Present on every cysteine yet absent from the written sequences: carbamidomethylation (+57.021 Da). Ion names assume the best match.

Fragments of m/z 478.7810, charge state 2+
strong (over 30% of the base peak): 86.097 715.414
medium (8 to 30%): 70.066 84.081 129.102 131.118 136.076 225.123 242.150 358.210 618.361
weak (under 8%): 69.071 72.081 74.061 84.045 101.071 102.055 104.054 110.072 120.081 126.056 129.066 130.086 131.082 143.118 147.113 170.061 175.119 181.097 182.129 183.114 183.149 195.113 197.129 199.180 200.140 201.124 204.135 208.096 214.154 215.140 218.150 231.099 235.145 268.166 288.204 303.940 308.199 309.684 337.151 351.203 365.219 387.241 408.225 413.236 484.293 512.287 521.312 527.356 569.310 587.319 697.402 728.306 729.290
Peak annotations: y1+ +K = 147.113, y2+ +G = 204.135, y3+ +F = 351.203, y4+ +G = 408.225, y5+ +L = 521.312, y6+ +P = 618.361, y6++ = 309.684, y7+ +P = 715.414, y7++ = 358.210, b2+ +IQ = 242.150, y1-H2O+ = 129.102, y1-NH3+ = 130.086, b2-NH3+ = 225.123, a2+ = 214.154, internal PP = 195.113, internal PLG = 268.166, internal PPL = 308.199, internal PPLG = 365.219, internal PPLGF = 512.287, internal PPLGFG = 569.310, imm P = 70.066, imm Q-NH3 = 84.045, imm K-NH3 = 84.081, imm L/I = 86.097, imm Q = 101.071, imm F = 120.081
Best match: IQPPLGFGK 0.99
Modified residues: none
Error: -1.7 ppm
Bond coverage: 7 of 8
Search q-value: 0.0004
Precursor neutral mass: 955.547 Da
Stretches of unproven order: I1-Q2

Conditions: The biological source of the sample is Mus musculus. Proteolytic enzyme: trypsin. Fragmentation was carried out by HCD, with Q Exactive HF as the instrument.